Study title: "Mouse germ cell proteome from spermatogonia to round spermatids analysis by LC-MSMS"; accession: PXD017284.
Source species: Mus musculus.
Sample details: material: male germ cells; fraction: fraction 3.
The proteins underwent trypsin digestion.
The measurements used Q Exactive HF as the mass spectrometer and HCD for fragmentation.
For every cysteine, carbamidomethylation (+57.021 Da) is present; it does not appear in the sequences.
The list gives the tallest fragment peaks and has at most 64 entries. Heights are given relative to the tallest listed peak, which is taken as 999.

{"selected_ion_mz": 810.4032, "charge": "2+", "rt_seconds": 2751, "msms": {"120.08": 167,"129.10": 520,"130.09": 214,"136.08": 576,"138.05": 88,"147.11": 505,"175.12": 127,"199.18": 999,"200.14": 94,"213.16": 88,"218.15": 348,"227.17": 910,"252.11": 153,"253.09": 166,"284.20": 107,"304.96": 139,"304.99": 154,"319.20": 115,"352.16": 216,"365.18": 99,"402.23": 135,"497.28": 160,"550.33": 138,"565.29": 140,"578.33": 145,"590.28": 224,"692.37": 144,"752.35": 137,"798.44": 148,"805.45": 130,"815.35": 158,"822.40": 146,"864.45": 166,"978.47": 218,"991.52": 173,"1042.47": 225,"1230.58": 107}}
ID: LIVDHNIADYM[+15.9949]TAK
Estimated probability: 99%
Other candidates: none found
Chemical formula: C71H114N18O23S
Explained intensity: 77%
From protein: Pre-mRNA-processing-splicing factor 8 (Prpf8, Q99PV0)
Location: 999-1012
Species: Mus musculus
Observed mass: 1618.792 Da
Marked peaks: y1 147.11 | y2 218.15 | y3 319.20 | y7 815.35 | y9 1042.47 | y10 2+ 590.28 | b2 227.17 | b5 578.33 | b6 692.37 | b7 805.45 | b9 991.52 | y1-H2O 129.10 | y1-NH3 130.09 | y2-H2O 200.14 | y4-CH4SO 402.23 | y5-CH4SO 565.29 | y8-CH4SO 864.45 | a2 199.18 | IV internal 213.16 | HN internal 252.11 | DH internal 253.09 | VDH internal 352.16 | imm(Y) 136.08